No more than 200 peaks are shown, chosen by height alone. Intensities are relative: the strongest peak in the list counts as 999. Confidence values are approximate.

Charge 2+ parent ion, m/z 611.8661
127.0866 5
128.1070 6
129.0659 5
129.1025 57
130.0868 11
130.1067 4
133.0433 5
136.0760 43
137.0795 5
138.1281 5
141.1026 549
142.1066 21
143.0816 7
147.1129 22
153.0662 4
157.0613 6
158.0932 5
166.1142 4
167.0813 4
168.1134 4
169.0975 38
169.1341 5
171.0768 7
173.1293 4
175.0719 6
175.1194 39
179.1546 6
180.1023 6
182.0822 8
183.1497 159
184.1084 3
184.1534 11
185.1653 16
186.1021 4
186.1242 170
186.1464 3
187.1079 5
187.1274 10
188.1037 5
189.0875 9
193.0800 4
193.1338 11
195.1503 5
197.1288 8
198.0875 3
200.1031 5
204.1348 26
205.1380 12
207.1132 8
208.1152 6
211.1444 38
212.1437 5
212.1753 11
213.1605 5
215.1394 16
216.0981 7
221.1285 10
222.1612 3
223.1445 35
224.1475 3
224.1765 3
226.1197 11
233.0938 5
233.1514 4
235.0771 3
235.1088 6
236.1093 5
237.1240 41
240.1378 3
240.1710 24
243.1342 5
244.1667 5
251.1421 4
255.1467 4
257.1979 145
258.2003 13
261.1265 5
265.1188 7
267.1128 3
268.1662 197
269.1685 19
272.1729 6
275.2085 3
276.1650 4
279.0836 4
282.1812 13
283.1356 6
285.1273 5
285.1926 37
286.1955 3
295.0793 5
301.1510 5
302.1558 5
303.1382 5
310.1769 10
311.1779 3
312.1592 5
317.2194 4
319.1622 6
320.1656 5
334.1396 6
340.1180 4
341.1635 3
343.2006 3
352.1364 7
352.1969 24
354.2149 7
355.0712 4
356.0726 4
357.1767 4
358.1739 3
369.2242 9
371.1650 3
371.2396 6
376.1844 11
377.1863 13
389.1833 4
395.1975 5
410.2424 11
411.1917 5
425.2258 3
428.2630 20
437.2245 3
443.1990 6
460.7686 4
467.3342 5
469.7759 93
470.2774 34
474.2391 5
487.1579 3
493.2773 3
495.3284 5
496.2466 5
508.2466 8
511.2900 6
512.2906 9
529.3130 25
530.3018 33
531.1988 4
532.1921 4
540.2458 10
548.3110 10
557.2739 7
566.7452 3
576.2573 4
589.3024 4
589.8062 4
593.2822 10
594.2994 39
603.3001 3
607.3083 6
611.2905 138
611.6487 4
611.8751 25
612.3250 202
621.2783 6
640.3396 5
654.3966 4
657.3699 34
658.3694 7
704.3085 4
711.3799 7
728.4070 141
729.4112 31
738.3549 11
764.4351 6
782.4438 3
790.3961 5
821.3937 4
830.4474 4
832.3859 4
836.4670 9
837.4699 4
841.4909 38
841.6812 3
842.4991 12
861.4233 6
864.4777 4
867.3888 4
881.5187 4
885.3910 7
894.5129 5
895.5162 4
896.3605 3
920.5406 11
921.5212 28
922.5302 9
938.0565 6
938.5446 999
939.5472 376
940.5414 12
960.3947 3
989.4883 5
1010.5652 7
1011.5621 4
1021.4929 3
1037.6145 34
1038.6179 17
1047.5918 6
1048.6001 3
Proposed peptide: K[Carbamidomethyl]VPIAQTGPVR
Assignment confidence: 0.70
Also possible: [Carbamidomethyl]-KVPIAQTGPVR, probability 0.20
Neutral mass: 1221.718 Da
Annotated peaks (first sequence): 175.1194 -> y1; 371.2396 -> y3; 428.2630 -> y4; 529.3130 -> y5; 657.3699 -> y6; 728.4070 -> y7; 841.4909 -> y8; 938.5446 -> y9; 469.7759 -> y9²⁺; 1037.6145 -> y10; 285.1926 -> b2; 495.3284 -> b4; 158.0932 -> y1-NH3; 354.2149 -> y3-NH3; 640.3396 -> y6-NH3; 711.3799 -> y7-NH3; 920.5406 -> y9-H2O; 921.5212 -> y9-NH3; 460.7686 -> y9-H2O²⁺; 268.1662 -> b2-NH3; 257.1979 -> a2; 467.3342 -> a4; 169.1341 -> VP-CO internal; 183.1497 -> PI-CO internal; 197.1288 -> VP internal; 200.1031 -> AQ internal; 211.1444 -> PI internal; 282.1812 -> PIA internal; 301.1510 -> AQT internal; 358.1739 -> AQTG internal; 410.2424 -> PIAQ internal; 511.2900 -> PIAQT internal; 184.1534 -> PI-CO internal iso1; 258.2003 -> a2 iso1; 269.1685 -> b2-NH3 iso1; 286.1955 -> b2 iso1; 470.2774 -> y9²⁺ iso1; 658.3694 -> y6 iso1; 729.4112 -> y7 iso1; 842.4991 -> y8 iso1; 922.5302 -> y9-NH3 iso1; 939.5472 -> y9 iso1; 1038.6179 -> y10 iso1

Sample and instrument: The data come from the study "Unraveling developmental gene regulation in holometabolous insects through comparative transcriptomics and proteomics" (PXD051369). The analysed material came from Bombyx mori. Sample conditions: material: whole animal; time: pupa, day 3 post-pupation; stage: pupa. The enzyme used for digestion was trypsin. Instrument: Orbitrap Exploris 480, HCD.